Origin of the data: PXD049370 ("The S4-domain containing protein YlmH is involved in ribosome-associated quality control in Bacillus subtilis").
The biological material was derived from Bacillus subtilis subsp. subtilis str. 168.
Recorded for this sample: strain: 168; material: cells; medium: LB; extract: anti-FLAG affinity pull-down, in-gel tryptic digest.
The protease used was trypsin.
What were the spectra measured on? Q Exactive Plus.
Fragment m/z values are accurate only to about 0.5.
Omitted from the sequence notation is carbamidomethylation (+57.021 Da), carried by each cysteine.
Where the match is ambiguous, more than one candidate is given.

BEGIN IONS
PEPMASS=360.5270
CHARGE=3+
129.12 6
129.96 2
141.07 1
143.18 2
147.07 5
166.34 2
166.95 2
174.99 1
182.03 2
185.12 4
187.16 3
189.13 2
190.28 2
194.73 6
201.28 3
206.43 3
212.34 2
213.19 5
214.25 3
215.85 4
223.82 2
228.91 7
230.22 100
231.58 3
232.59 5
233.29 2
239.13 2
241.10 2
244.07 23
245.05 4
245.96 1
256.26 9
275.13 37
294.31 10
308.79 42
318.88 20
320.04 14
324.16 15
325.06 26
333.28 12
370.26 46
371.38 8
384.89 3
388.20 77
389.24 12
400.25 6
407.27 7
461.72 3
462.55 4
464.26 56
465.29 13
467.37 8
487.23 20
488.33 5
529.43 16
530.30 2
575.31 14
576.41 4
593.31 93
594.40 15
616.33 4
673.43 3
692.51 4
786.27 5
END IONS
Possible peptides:
#1 HHIVEGLM(+15.99)K, very strong
PTMs: oxidation on M8
Formula: C47H78N14O13S
Monoisotopic mass: 1078.5594 Da
Mass error: -0.2 ppm
Matched intensity: 61%
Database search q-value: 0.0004
Taxon: Bacillus subtilis
Order not shown by the fragments: none
Peak assignments:
- 129.12: y1-H2O
- 147.07: y1
- 232.59: y4++
- 244.07: b4++
- 275.13: b2
- 294.31: y2
- 308.79: b5++
- 370.26: b3-H2O
- 371.38: b3-H2O 13C
- 388.20: b3
- 407.27: y3
- 464.26: y4
- 465.29: y4 13C
- 467.37: b8++
- 487.23: b4
- 488.33: b4 13C
- 575.31: y5-H2O
- 576.41: y5-H2O 13C
- 593.31: y5
- 594.40: y5 13C
- 616.33: b5
- 673.43: b6
- 692.51: y6